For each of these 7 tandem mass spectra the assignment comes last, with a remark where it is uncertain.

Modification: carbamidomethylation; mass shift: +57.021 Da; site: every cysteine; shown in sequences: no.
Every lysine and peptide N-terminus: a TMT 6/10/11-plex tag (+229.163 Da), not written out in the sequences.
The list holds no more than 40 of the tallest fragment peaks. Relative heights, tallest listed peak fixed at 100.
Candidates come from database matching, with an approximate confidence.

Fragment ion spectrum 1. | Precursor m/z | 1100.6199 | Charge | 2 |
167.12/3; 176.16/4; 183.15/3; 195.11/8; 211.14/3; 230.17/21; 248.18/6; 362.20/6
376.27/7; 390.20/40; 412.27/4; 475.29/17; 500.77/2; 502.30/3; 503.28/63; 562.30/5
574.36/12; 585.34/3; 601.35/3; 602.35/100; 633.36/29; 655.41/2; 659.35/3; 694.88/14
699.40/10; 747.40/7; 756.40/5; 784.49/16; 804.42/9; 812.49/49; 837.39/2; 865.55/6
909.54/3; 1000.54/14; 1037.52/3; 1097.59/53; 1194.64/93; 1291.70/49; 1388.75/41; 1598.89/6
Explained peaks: nothing assigned
Rank 1: no confident match
Neutral mass: 2199.225 Da

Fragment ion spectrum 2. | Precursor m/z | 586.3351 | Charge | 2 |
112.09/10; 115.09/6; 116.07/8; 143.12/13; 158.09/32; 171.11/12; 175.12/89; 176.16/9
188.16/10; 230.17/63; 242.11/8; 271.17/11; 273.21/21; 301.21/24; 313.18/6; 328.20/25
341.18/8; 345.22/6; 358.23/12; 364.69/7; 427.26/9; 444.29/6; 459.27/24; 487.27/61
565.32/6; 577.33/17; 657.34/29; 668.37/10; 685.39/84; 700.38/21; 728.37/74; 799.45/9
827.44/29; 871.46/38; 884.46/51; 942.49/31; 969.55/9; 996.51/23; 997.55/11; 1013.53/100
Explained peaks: nothing assigned
Rank 1: no reliable match
Neutral mass: 1170.656 Da

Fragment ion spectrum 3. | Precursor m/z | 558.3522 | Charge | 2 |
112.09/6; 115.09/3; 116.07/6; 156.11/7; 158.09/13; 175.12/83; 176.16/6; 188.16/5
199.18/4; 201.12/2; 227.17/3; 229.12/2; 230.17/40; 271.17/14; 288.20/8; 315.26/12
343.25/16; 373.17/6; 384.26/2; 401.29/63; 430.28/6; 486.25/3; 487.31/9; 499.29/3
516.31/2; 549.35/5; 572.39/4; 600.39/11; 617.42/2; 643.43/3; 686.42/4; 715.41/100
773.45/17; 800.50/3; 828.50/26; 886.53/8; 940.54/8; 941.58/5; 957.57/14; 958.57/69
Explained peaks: 112.09 -> Imm-R-NH3 | 158.09 -> y_1-NH3 | 175.12 -> y_1 | 199.18 -> int LL-CO | 201.12 -> int ID-CO | 227.17 -> int LL | 229.12 -> int ID | 230.17 -> intact tag | 271.17 -> y_2-NH3 | 288.20 -> y_2 | 384.26 -> y_3-NH3 | 401.29 -> y_3 | 430.28 -> b_2 | 487.31 -> b_3 | 499.29 -> y_4-NH3 | 516.31 -> y_4 | 549.35 -> parent-H2O++ | 572.39 -> a_4 | 600.39 -> b_4 | 686.42 -> y_6 | 715.41 -> b_5 | 800.50 -> a_6 | 828.50 -> b_6 | 941.58 -> b_7
Rank 1: SLGIDLLR 0.70
Neutral mass: 1114.690 Da

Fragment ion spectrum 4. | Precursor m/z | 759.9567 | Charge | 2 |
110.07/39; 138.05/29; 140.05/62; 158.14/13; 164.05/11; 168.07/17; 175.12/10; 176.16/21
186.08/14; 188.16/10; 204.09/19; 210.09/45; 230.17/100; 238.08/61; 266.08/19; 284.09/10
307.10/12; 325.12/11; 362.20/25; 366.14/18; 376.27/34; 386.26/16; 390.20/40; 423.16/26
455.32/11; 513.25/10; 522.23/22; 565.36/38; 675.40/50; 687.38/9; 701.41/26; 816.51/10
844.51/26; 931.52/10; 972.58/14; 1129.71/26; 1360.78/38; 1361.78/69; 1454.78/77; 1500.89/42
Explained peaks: nothing assigned
Rank 1: not identified
Neutral mass: 1517.899 Da

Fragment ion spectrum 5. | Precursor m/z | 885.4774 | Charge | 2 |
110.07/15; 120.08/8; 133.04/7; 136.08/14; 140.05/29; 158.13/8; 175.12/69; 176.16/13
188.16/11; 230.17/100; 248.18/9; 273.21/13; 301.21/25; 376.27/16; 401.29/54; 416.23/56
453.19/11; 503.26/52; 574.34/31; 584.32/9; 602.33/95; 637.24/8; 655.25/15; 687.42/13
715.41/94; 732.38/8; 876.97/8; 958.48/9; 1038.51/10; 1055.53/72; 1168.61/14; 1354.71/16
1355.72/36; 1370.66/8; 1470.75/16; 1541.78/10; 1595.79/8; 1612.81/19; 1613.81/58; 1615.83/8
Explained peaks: 175.12 -> y_1 | 230.17 -> intact tag | 273.21 -> a_1 | 301.21 -> b_1 | 401.29 -> y_3 | 416.23 -> b_2 | 453.19 -> int PPEE | 503.26 -> b_3 | 574.34 -> a_4 | 584.32 -> b_4-H2O | 602.33 -> b_4 | 655.25 -> int PPEESD | 687.42 -> a_5 | 715.41 -> b_5 | 732.38 -> y_6 | 958.48 -> y_8 | 1038.51 -> y_9-NH3 | 1055.53 -> y_9 | 1168.61 -> y_10 | 1354.71 -> y_12
Rank 1: ADSVIPPEESDLLR 0.99
Calculated monoisotopic mass: 1768.9410 Da
Precursor mass error: -0.4 ppm
Bond coverage: 9 of 13
Neutral mass: 1768.940 Da
Order not fixed by the main ion series: P7-E8, E9-D11

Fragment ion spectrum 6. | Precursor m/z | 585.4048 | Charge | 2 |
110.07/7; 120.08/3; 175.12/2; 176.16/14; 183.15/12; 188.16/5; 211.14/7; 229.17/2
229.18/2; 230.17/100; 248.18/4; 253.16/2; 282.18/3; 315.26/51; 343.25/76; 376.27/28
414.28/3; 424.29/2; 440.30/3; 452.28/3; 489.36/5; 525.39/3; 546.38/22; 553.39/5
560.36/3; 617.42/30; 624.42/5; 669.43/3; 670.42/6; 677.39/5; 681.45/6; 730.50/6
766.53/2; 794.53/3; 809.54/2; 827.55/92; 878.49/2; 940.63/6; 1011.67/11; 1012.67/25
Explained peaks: 183.15 -> int PI-CO | 211.14 -> int PI | 230.17 -> intact tag | 282.18 -> int PIA | 315.26 -> a_1 | 343.25 -> b_1 | 376.27 -> y_1 | 414.28 -> y_6++ | 440.30 -> b_2 | 452.28 -> int PIAGI | 489.36 -> y_2 | 525.39 -> a_3 | 546.38 -> y_3 | 553.39 -> b_3 | 617.42 -> y_4 | 624.42 -> b_4 | 681.45 -> b_5 | 730.50 -> y_5 | 766.53 -> a_6 | 794.53 -> b_6 | 827.55 -> y_6
Rank 1: LPIAGIK 0.95
Calculated monoisotopic mass: 1168.7949 Da
Precursor mass error: +0.1 ppm
Bond coverage: 6 of 6
Neutral mass: 1168.795 Da
Order not fixed by the main ion series: none

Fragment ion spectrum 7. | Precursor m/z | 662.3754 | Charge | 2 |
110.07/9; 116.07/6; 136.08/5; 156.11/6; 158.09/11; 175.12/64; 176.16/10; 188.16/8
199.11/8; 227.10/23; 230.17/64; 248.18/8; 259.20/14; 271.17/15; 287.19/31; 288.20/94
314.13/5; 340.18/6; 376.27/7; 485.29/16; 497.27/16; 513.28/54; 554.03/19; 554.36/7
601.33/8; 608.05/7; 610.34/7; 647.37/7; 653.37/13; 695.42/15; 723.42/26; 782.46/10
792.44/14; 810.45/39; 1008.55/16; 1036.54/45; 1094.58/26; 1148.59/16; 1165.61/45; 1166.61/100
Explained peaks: 158.09 -> y_1-NH3 | 175.12 -> y_1 | 199.11 -> int PE-CO | 227.10 -> int PE | 230.17 -> intact tag | 259.20 -> a_1 | 271.17 -> y_2-NH3 | 287.19 -> b_1 | 288.20 -> y_2 | 314.13 -> int SPE | 340.18 -> int EPI | 485.29 -> a_3 | 497.27 -> y_4-NH3 | 513.28 -> b_3 | 601.33 -> y_5 | 610.34 -> b_4 | 653.37 -> parent-H2O++ | 695.42 -> a_5 | 723.42 -> b_5 | 782.46 -> a_6 | 792.44 -> b_6-H2O | 810.45 -> b_6 | 1008.55 -> a_8 | 1036.54 -> b_8
Rank 1: GPEPISPELR 0.95
Calculated monoisotopic mass: 1322.7397 Da
Precursor mass error: -2.6 ppm
Bond coverage: 7 of 9
Neutral mass: 1322.736 Da
Order not fixed by the main ion series: P2-E3, P7-E8

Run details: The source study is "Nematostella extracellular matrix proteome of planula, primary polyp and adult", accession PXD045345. Biological source: Nematostella vectensis. Protease used: trypsin. The peptides were measured on Q Exactive.